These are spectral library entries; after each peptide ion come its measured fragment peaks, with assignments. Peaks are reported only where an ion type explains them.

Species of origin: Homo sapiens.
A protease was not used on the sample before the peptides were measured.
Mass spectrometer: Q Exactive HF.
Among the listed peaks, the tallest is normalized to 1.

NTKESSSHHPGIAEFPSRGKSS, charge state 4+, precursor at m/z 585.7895
188.103 (0.179) [a2]
216.097 (0.123) [b2]
268.168 (0.168) [internal PGI]
339.199 (0.122) [internal PGIA]
359.696 (0.290) [y7++]
433.234 (0.207) [y8++]
504.730 (0.136) [b9++]
581.538 (0.271) [prec-NH3++++]
581.780 (0.202) [b11++]
621.326 (0.134) [y6]
623.314 (0.147) [y18+++]
638.308 (0.137) [b12++]
666.324 (0.148) [y19+++]
666.853 (0.666) [y13++]
667.349 (1.000) [y13++ M+1]
709.020 (0.155) [y20+++]
718.387 (0.881) [y7]
738.363 (0.300) [b14++]
854.367 (0.163) [b8-NH3]
865.450 (0.303) [y8]
866.440 (0.154) [y8 M+1]
871.380 (0.379) [b8]
994.494 (0.143) [y9]
1065.534 (0.235) [y10]
Conf.: 99%